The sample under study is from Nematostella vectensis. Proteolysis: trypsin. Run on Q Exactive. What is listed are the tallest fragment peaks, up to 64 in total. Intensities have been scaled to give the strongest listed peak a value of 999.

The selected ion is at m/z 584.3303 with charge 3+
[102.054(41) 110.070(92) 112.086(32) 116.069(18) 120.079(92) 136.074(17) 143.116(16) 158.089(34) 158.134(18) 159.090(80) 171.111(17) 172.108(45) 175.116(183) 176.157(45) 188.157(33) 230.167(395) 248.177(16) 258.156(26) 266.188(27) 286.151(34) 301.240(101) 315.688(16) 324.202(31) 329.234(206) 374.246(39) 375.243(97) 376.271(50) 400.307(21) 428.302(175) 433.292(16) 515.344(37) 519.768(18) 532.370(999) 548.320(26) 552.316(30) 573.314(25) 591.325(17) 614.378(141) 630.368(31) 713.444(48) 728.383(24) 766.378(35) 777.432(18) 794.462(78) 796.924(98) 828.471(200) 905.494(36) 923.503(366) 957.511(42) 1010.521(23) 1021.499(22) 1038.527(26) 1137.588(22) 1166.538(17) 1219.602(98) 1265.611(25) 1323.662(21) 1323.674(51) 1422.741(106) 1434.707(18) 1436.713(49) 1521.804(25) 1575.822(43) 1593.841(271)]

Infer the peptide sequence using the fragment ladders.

With a charge of 3+, the precursor at m/z 584.3303 amounts to 1749.969 Da as a neutral molecule.

y ions, from the C-terminus, starting at water plus a proton (19.018):
y1 175.116: +156.098 = R
y2 532.370: +357.254 = K(+229.16)
y4 794.462: +262.092 = a gap (could be D + F, or M + M, in either order)
y5 923.503: +129.041 = E
y6 1038.527: +115.024 = D
y7 1137.588: +99.061 = V
y8 1323.674: +186.086 = W
y9 1422.741: +99.067 = V
Subtracting the last y ion from MH+: 328.24 = V with the terminal +229.16

b ladder, starting at 1.007 for a proton, read from the N-terminus:
b1 329.234: +328.227 = V with the terminal +229.16
b2 428.302: +99.068 = V
b3 614.378: +186.076 = W
b4 713.444: +99.066 = V
b5 828.471: +115.027 = D
b6 957.511: +129.040 = E
b8 1219.602: +262.091 = a gap (could be D + F, or M + M, in either order)
Delta (MH+ - H2O - last b): 513.36 = a gap (could be K(+229.16) + R, in either order)

From these steps alone: (tmt)-VVWVDE(262.091 Da)K(tmt)R.

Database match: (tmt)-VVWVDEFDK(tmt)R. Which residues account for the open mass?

- FD: calculated 262.095, observed 262.091
Whole peptide: calculated 1749.982 Da, measured 1749.969.

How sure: almost certain
Assignments:
y1 175.12
y2 532.37
y3^2 324.20
y4 794.46
y5 923.50
y6 1038.53
y6^2 519.77
y7 1137.59
y8 1323.67
y9 1422.74
b1 329.23
b2 428.30
b3 614.38
b4 713.44
b5 828.47
b6 957.51
b8 1219.60
y1-NH3 158.09
y2-NH3 515.34
y3-NH3 630.37
y3-NH3^2 315.69
y4-NH3 777.43
y5-H2O 905.49
y6-NH3 1021.50
a1 301.24
a2 400.31
int. VW-CO 258.16
int. VW 286.15
Imm-E 102.05
Imm-R-NH3 112.09
Imm-F 120.08
Imm-W 159.09
whole tag 230.17